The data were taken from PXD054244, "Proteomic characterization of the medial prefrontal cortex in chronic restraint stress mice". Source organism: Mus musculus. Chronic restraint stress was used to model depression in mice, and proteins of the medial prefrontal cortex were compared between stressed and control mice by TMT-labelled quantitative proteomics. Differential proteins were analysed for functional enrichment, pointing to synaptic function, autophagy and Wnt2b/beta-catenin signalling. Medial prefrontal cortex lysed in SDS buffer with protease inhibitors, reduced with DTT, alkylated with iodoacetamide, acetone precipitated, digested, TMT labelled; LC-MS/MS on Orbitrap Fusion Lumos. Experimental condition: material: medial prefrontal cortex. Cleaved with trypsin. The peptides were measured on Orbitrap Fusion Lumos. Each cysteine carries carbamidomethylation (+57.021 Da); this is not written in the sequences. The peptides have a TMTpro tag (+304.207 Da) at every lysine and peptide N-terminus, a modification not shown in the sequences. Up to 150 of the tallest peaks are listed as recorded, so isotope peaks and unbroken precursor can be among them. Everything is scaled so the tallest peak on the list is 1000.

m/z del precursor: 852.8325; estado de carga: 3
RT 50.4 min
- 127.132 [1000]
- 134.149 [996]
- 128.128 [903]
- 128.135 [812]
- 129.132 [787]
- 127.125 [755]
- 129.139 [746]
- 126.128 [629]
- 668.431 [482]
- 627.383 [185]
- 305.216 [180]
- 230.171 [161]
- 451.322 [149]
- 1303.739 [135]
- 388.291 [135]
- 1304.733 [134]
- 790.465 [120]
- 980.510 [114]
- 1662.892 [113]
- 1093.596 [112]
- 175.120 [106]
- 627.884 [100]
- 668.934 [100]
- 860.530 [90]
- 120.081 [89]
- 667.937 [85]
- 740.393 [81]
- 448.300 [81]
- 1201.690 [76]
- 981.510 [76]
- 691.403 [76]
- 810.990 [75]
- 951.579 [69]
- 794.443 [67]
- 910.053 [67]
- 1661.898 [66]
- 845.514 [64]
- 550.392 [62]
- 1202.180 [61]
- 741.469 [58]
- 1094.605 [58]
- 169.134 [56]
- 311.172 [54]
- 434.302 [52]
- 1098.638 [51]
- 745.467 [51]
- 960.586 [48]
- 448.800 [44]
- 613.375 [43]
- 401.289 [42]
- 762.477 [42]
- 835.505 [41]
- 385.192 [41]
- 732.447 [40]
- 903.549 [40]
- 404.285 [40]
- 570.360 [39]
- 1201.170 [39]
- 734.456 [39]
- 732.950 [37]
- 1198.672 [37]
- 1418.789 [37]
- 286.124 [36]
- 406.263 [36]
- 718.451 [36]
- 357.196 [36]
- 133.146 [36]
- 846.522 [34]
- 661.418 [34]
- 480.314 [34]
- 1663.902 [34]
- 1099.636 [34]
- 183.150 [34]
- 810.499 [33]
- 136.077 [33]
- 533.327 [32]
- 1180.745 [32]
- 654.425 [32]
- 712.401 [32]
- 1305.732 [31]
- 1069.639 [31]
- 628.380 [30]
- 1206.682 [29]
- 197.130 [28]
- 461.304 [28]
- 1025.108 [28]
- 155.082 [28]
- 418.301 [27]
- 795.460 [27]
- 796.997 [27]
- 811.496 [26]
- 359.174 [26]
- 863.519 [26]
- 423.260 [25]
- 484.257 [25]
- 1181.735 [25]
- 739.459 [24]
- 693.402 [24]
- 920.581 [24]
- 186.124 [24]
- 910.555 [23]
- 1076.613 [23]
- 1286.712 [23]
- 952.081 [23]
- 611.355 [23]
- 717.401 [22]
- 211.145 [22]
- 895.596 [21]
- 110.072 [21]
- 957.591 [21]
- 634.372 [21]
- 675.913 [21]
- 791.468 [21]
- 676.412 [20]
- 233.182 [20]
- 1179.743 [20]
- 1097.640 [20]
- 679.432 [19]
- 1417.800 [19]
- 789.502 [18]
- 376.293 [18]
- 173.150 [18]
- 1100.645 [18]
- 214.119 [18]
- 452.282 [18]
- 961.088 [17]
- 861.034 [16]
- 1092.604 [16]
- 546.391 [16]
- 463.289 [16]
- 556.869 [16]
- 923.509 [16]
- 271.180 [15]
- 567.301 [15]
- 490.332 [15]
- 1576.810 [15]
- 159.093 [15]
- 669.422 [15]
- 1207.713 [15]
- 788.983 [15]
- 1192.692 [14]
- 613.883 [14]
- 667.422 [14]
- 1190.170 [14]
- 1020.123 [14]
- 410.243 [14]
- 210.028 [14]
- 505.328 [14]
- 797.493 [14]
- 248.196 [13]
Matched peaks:
  175.120 y1 +R
  401.289 y3 +LI
  693.402 y5 +YE
  794.443 y6 +T
  980.510 y8 +GE
  1093.596 y9 +L
  1206.682 y10 +L
  1303.739 y11 +P
  1417.800 y12 +N
  1661.898 y14 +PF
  406.263 b1 +T
  463.289 b2 +G
  895.596 b3 +K
  448.300 b3++
  570.360 b5++ +PF
  627.383 b6++ +N
  675.913 b7++ +P
  732.447 b8++ +L
  788.983 b9++ +L
  271.180 y2-NH3
  1286.712 y11-NH3
  359.174 int PFN
  734.456 int GKPF
  120.081 immonium F
  136.077 immonium Y
  305.216 tag ion
  126.128 reporter ion
  127.125 reporter ion
  127.132 reporter ion
  128.128 reporter ion
  128.135 reporter ion
  129.132 reporter ion
  129.139 reporter ion
  133.146 reporter ion
  134.149 reporter ion
  448.800 b3++ isotope
  627.884 b6++ isotope
  676.412 b7++ isotope
  732.950 b8++ isotope
  981.510 y8 isotope
  1094.605 y9 isotope
  1304.733 y11 isotope
  1305.732 y11 2nd isotope
  1662.892 y14 isotope
  1663.902 y14 2nd isotope
Proposed peptide: TGKPFNPLLGETYELIR (confidence 99%)
Chemical formula: C106[13C]14H192N24[15N]4O32
Theoretical neutral mass: 2555.4609 Da
Precursor mass error: +5.8 ppm
Share of listed intensity explained: 67%
Cleavages seen: 12 of 16
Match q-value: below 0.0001
Species: Mus musculus
Measured neutral mass: 2555.476 Da
Order taken from the database: P4-F5, G10-E11, Y13-E14